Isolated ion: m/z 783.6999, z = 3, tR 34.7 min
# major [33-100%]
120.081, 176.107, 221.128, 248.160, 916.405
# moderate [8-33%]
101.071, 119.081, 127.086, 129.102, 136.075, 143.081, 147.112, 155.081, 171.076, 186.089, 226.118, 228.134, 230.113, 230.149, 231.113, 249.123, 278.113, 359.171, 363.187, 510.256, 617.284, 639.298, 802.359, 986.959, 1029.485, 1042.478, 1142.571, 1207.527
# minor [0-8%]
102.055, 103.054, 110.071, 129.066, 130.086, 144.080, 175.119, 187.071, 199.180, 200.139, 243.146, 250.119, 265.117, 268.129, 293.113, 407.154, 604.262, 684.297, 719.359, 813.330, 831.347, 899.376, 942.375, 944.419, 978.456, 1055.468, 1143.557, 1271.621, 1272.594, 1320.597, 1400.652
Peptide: FTQGSGENKEEIINYEFDTK
P(correct): 99%
Mods: none
Theoretical neutral mass: 2348.0808 Da
Precursor error: -1.3 ppm
Share of listed intensity explained: 74%
Backbone bonds with an ion: 13 of 19
Protein's organism: Homo sapiens
Ion assignments:
m/z 101.071: immonium Q
m/z 102.055: immonium E
m/z 120.081: immonium F
m/z 129.102: y1-H2O
m/z 130.086: y1-NH3
m/z 136.075: immonium Y
m/z 147.112: y1
m/z 186.089: internal QG
m/z 187.071: internal GE
m/z 200.139: internal IN-CO
m/z 221.128: a2
m/z 228.134: internal IN
m/z 230.113: internal TQ
m/z 230.149: y2-H2O
m/z 231.113: b2-H2O
m/z 243.146: internal NK
m/z 248.160: y2
m/z 249.123: b2
m/z 250.119: internal NY-CO
m/z 265.117: internal YE-CO
m/z 278.113: internal NY
m/z 293.113: internal YE
m/z 359.171: b3-H2O
m/z 363.187: y3
m/z 407.154: internal NYE
m/z 510.256: y4
m/z 604.262: b11^2+
m/z 639.298: y5
m/z 802.359: y6
m/z 899.376: y7-NH3
m/z 916.405: y7
m/z 986.959: y17^2+
m/z 1029.485: y8
m/z 1142.571: y9
m/z 1207.527: b11
m/z 1271.621: y10
m/z 1320.597: b12
m/z 1400.652: y11

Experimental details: Sample from Homo sapiens. Conditions of this sample: run type: fraction series; strain: MHCC97H; material: cells; health: hepatocellular carcinoma; method: Q Exactive, data-dependent LC-MS/MS. The fragments were produced by HCD.